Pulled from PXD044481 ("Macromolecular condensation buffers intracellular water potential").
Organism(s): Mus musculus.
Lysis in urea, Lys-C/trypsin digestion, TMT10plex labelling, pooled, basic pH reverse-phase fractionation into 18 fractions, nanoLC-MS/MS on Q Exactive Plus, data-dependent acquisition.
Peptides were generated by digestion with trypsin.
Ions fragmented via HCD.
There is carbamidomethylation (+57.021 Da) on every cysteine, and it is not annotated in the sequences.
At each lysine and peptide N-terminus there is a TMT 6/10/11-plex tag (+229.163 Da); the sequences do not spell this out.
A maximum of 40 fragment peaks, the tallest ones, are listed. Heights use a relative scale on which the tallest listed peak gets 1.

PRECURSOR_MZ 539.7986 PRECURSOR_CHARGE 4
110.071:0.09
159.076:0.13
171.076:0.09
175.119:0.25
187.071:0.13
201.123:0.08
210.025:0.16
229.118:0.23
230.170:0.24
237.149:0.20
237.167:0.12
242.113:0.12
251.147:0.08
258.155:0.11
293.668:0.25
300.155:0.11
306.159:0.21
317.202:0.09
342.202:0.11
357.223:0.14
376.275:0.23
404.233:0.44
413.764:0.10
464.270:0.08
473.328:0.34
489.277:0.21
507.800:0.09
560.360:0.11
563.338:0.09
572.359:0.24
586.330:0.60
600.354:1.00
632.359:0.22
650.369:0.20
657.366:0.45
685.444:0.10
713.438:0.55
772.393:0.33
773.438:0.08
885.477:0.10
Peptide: SSPVIIDASTAIDAPSNLR
Chance of being right: 0.99
Competing matches: -
Elemental formula: C90[13C]4H159N24[15N]O32
Calculated monoisotopic mass: 2155.1688 Da
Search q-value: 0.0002
Protein match: Fibronectin (Fn1, P11276)
Protein positions: 1982-2000
Species: Mus musculus
Observed mass: 2155.165 Da
Order not shown by the fragments: P3-V4, I6-A11, S16-L18
Explained peaks: 175.12 = y1; 489.28 = y4; 586.33 = y5; 293.67 = y5(2+); 657.37 = y6; 772.39 = y7; 885.48 = y8; 317.20 = b1; 404.23 = b2; 600.35 = b4; 713.44 = b5; 572.36 = a4; 685.44 = a5; 159.08 = internal-AS; 187.07 = internal-DA; 201.12 = internal-ID-CO; 229.12 = internal-ID; 300.16 = internal-IDA; 342.20 = internal-IID; 230.17 = cleaved tag